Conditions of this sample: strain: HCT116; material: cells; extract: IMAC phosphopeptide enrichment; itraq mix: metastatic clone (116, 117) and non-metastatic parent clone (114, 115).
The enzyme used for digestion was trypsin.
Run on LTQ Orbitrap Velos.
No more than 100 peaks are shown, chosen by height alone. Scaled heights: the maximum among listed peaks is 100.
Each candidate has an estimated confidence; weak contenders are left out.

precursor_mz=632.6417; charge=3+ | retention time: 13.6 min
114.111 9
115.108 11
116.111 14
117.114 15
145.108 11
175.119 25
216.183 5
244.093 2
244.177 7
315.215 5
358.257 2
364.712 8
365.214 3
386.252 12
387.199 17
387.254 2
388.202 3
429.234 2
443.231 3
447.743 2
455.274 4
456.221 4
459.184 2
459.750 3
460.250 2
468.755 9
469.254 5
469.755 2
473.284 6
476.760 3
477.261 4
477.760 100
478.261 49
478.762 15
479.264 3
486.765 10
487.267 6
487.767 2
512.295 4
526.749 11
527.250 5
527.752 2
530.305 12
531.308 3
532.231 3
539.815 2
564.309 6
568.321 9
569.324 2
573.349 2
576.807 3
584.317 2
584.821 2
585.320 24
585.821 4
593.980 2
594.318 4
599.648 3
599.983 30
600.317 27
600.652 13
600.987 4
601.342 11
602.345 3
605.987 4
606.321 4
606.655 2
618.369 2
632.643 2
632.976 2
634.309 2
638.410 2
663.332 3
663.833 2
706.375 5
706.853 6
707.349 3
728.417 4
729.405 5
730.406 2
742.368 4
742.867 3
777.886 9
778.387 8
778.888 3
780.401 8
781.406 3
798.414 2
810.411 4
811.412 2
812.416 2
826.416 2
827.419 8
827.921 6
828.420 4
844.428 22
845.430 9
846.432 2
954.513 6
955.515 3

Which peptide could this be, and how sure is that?
- (itraq4)-VAASGAQDPEK(itraq4)S(ph)PDR: 99%

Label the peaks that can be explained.
114.111 -> reporter, 115.108 -> reporter, 116.111 -> reporter, 117.114 -> reporter, 145.108 -> cleaved tag, 175.119 -> y1, 216.183 -> a1, 244.093 -> int QD, 244.177 -> b1, 315.215 -> b2, 358.257 -> a3, 364.712 -> y5-98^2, 365.214 -> y5-98^2 iso1, 386.252 -> b3, 387.199 -> y3, 387.254 -> b3 iso1, 388.202 -> y3 iso1, 429.234 -> y6-98^2, 455.274 -> b4-18, 456.221 -> y4-98, 473.284 -> b4, 477.760 -> y7-98^2, 478.261 -> y7-98^2 iso1, 478.762 -> y7-98^2 iso2, 479.264 -> y7-98^2 iso3, 512.295 -> b5-18, 526.749 -> y7^2, 527.250 -> y7^2 iso1, 527.752 -> y7^2 iso2, 530.305 -> b5, 531.308 -> b5 iso1, 573.349 -> a6, 599.983 -> parent-98^3, 600.317 -> parent-98^3 iso1, 600.652 -> parent-98^3 iso2, 600.987 -> parent-98^3 iso3, 601.342 -> b6, 602.345 -> b6 iso1, 632.643 -> parent^3, 632.976 -> parent^3 iso1, 706.375 -> b12-98^2, 706.853 -> y12-98^2, 707.349 -> y12-98^2 iso1, 728.417 -> y5-98, 729.405 -> b7, 730.406 -> b7 iso1, 742.368 -> y13-98^2, 742.867 -> y13-98^2 iso1, 777.886 -> y14-98^2, 778.387 -> y14-98^2 iso1, 778.888 -> y14-98^2 iso2, 812.416 -> b14-98^2, 844.428 -> b8, 845.430 -> b8 iso1, 846.432 -> b8 iso2, 954.513 -> y7-98, 955.515 -> y7-98 iso1